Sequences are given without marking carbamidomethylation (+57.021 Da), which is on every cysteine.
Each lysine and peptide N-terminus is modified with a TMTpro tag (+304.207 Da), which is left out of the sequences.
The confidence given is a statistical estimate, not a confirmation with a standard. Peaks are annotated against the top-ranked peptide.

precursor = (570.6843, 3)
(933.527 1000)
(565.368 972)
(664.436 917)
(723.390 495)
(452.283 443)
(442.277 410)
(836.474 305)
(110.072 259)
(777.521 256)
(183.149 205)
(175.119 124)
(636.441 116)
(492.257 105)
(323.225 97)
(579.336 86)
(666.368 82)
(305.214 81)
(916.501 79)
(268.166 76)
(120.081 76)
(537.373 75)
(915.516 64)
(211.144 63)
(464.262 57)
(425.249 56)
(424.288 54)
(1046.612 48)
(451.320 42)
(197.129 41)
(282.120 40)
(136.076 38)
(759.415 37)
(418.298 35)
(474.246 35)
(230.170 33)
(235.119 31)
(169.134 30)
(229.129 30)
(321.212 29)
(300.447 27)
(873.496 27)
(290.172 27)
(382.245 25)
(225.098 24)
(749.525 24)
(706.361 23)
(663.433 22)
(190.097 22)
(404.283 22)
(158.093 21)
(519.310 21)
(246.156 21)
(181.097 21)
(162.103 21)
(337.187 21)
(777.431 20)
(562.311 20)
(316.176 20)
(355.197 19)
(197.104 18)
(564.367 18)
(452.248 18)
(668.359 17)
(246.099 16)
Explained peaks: y1 (175.119), y2 (246.156), y4 (442.277), y5 (579.336), y5++ (290.172), y6 (666.368), y7 (723.390), y8 (836.474), y9 (933.527), y10 (1046.612), b1 (452.283), b2 (565.368), b3 (664.436), b4 (777.521), y1-NH3 (158.093), y2-NH3 (229.129), y4-NH3 (425.249), y5-NH3 (562.311), y7-NH3 (706.361), y9-H2O (915.516), y9-NH3 (916.501), a1 (424.288), a2 (537.373), a3 (636.441), a4 (749.525), int. PV-CO (169.134), int. IP-CO (183.149), int. SH-CO (197.104), int. PV (197.129), int. IP (211.144), int. SH (225.098), int. HP (235.119), int. PLG (268.166), int. GSH (282.120), int. PLGS (355.197), int. PLGSH (492.257), imm(H) (110.072), imm(F) (120.081), whole tag (305.214)
Match: FLVIPLGSHPVAR
How sure: 0.99
Mods: only the fixed ones
Calculated monoisotopic mass: 1709.0313 Da
Mass error: -0.1 ppm
Intensity explained: 90%
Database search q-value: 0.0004
Protein: Phosphofurin acidic cluster sorting protein 2 (PACS2, Q86VP3)
Protein positions: 584-596
Neutral mass: 1709.031 Da

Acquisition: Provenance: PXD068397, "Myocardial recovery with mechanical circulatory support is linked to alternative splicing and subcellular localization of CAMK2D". The sample was obtained from Homo sapiens. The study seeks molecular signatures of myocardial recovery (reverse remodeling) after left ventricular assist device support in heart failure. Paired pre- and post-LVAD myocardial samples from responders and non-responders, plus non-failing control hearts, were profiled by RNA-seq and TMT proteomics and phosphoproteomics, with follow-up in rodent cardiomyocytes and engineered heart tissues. The protein sample was treated with trypsin for digestion. Note that the instrument was Q Exactive HF-X. Fragments with a clear isotope pattern were recalculated as singly charged ions.